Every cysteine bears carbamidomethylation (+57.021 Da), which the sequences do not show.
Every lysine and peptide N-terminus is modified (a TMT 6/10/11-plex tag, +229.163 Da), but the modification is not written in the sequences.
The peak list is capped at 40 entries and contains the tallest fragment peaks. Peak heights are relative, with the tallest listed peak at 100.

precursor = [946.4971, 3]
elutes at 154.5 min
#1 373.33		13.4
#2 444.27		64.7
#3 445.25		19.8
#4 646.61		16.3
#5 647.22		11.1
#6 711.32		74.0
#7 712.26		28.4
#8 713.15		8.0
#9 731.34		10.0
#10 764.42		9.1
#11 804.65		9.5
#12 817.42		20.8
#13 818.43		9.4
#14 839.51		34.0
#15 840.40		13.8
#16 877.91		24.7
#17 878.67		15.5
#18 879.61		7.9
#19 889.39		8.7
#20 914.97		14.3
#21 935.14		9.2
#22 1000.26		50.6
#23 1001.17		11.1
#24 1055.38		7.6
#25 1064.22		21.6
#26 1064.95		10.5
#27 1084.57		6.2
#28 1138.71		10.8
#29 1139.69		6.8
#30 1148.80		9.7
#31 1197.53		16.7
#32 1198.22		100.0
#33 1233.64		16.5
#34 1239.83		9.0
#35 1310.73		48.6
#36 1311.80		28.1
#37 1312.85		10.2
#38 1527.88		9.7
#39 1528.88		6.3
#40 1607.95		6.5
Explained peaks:
y3	373.33
y4	444.27
y7	711.32
y8	839.51
y14	1527.88
y14^2	764.42
b5	731.34
b8	1138.71
b9	1239.83
b10	1310.73
b13	1607.95
b13^2	804.65
b14^2	877.91
b16^2	1000.26
b17^2	1064.22
b20^2	1197.53
b17-H2O^2	1055.38
y4+i	445.25
y7+i	712.26
y8+i	840.40
b8+i	1139.69
b10+i	1311.80
y14+i	1528.88
Likeliest peptide: VEVSSPFYTAPAEFMLQPAVAPTR
P(correct): 0.90
Chemical formula: C128[13C]4H202N29[15N]O37S; Calculated mass: 2836.4672 Da; Error: +0.8 ppm; Share of listed intensity explained: 65%; Cleavages seen: 10 of 23; Species: Paratrimastix pyriformis; Measured neutral mass: 2836.469 Da

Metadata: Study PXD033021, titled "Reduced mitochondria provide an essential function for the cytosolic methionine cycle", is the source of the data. This sample is of Paratrimastix pyriformis origin. Experimental condition: material: cells; tmt channels: differential centrifugation subcellular fractions (LOPIT). For digestion, trypsin was used. MS2 spectra: CID, acquired on Orbitrap Fusion. Fragments were measured at unit resolution, so match them within 0.5 m/z.